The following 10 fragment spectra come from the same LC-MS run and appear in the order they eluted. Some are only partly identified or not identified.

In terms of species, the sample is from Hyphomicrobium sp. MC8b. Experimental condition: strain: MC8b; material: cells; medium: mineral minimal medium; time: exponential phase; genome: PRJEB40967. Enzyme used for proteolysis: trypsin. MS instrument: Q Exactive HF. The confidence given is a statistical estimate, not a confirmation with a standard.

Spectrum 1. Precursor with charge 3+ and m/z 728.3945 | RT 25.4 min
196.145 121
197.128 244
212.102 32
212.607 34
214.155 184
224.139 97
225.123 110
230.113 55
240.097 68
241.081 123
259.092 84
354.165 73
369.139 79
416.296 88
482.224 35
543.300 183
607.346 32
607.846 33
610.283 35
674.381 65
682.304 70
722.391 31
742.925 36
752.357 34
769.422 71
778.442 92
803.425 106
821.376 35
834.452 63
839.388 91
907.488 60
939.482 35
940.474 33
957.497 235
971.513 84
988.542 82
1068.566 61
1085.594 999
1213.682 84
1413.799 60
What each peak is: no assignments
ID: not identified

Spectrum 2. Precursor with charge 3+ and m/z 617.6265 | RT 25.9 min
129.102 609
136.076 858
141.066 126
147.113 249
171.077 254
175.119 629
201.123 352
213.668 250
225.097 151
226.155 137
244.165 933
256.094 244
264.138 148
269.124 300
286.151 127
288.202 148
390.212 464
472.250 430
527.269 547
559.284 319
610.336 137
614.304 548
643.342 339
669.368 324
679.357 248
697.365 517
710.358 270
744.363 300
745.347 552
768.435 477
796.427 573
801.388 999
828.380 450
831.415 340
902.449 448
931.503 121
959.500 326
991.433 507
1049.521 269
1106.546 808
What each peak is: no assignments
ID: unidentified

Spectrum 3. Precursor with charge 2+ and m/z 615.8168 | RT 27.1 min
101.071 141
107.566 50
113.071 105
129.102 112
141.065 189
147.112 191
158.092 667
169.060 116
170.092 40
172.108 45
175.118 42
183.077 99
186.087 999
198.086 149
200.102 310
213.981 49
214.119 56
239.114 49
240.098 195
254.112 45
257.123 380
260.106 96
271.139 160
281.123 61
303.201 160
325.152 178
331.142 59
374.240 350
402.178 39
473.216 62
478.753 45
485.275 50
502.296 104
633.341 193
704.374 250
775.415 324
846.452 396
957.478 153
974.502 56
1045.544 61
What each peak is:
101.071,Q immonium
129.102,y1-H2O
147.112,y1
158.092,a2
169.060,b2-NH3
172.108,internal-AQ-CO
186.087,b2
200.102,internal-AQ
239.114,b3-H2O
240.098,b3-NH3
257.123,b3
271.139,internal-AAQ
478.753,y9-H2O++
775.415,y7
846.452,y8
957.478,y9-NH3
974.502,y9
1045.544,y10
ID: NAAQAIE(+14.02)SVEGK (20%); or NAAQAIESVE(+14.02)GK (20%)
The doubt is over which residue is modified.

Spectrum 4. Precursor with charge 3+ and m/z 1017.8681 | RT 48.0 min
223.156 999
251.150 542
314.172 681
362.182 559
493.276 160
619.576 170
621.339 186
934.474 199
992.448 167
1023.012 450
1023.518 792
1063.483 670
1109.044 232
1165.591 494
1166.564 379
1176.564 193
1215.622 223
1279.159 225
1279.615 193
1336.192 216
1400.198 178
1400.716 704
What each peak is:
223.156,a2
251.150,b2
362.182,b3-H2O
493.276,b4
621.339,b5
1023.012,y17++
1023.518,y17++ isotope
1109.044,y19++
1165.591,y20++
1279.159,y22++
1400.198,y24++
ID: HIEIQVLGDKHGNVVYLGEREC(+57.02)SIQR selected as M+2 (60%)

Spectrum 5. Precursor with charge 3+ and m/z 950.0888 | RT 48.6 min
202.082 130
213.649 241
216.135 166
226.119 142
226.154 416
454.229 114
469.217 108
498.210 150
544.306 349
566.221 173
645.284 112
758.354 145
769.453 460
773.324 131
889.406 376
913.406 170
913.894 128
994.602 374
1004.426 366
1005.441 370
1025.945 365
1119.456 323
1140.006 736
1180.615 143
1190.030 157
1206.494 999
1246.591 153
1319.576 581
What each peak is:
202.082,b2
216.135,internal-SK
498.210,y3
645.284,y4
758.354,y5
773.324,b7
889.406,y6
913.406,b17-NH3++
1004.426,y7
1119.456,y8
1206.494,y9
1319.576,y10
ID: NSSAHFEHEATTSKISDDMLFYC(+57.02)R selected as M+2 (90%)
Calculated mass: 2845.2436 Da
Intensity explained: 45%

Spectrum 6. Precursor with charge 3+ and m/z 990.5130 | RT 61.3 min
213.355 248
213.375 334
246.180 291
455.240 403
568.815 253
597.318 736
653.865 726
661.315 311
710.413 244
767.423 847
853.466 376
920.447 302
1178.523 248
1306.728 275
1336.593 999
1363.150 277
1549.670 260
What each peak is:
246.180,y2
455.240,b4
568.815,b10++
597.318,b11++
653.865,b12++
661.315,y6
710.413,b13++
767.423,b14++
853.466,b7
920.447,y8
1178.523,y10
1306.728,b12
1336.593,y12
ID: AVFHIERPSVGLLNVGTEEMKGNEDVK selected as M+1 (90%)
Calculated mass: 2967.5124 Da
Intensity explained: 84%
From protein: Phosphate acyltransferase (plsX, A0A1I7NE80)

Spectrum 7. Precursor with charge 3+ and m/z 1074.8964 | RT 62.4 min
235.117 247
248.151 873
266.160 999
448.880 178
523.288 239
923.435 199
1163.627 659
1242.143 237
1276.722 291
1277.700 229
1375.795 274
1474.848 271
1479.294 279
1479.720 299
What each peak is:
235.117,internal-PH
248.151,b2-H2O
266.160,b2
523.288,y5
1163.627,y11
1242.143,b22-H2O++
1276.722,y12
1375.795,y13
1474.848,y14
ID: HKPIYTPHVDC(+57.02)GDNIVVINAEKVVFTGAK selected as M+1 (45%); or HKPIYTPHVDC(+57.02)GDN(+0.98)IVVINAEKVVFTGAK (15%)
Either deamidation, or the instrument picked a heavier isotope.

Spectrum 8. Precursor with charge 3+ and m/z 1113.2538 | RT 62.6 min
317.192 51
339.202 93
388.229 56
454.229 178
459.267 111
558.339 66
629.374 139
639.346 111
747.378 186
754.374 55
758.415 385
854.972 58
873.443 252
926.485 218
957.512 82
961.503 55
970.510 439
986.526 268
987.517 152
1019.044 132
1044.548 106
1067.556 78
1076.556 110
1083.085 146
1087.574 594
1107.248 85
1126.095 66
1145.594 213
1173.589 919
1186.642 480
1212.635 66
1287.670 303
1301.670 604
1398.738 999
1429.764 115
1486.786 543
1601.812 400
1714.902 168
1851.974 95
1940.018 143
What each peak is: no assignments
ID: none found

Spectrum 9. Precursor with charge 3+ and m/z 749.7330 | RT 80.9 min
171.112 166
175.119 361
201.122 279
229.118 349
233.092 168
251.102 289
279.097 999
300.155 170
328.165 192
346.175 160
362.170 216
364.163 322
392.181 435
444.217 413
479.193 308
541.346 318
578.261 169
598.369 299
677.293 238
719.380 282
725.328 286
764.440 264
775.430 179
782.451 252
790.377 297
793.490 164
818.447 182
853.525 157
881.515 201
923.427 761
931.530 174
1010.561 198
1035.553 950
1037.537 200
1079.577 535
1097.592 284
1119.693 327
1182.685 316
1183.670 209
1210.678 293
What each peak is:
328.165,internal-PTF-H2O
346.175,internal-PTF
362.170,internal-FVD
364.163,y3
479.193,y4
541.346,b5
578.261,y5
598.369,b6
725.328,y6
764.440,b8-H2O
782.451,b8
853.525,a9
881.515,b9
923.427,y8
1010.561,b10
1079.577,b11-H2O
1097.592,b11
1182.685,a12
1210.678,b12
ID: RGTLIGPSVESLLPTFVDC(+57.02)GK selected as M+1 (99%)
Calculated mass: 2245.1777 Da
Intensity explained: 45%
From protein: Formylmethanofuran dehydrogenase subunit C (HYPDE_29913, N0B5Y6)

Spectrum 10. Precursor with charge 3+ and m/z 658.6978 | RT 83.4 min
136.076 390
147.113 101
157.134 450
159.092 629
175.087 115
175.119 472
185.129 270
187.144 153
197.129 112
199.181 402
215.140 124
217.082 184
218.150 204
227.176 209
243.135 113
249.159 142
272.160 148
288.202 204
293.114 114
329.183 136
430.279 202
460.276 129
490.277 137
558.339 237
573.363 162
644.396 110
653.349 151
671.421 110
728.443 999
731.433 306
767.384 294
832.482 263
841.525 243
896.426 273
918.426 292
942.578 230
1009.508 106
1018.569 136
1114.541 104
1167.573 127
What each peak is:
175.119,y1
272.160,internal-TLG
288.202,y2
430.279,y4
558.339,y5
671.421,y6
728.443,y7
841.525,y8
918.426,b8
942.578,y9
1114.541,b10-H2O
ID: KLADMETEITLGLQAALR selected as M+1 (99%)
Calculated mass: 1972.0663 Da
Intensity explained: 35%
From protein: glutaryl-CoA dehydrogenase (ETF) (SAMN04488557_0199, A0A1I7MTX7)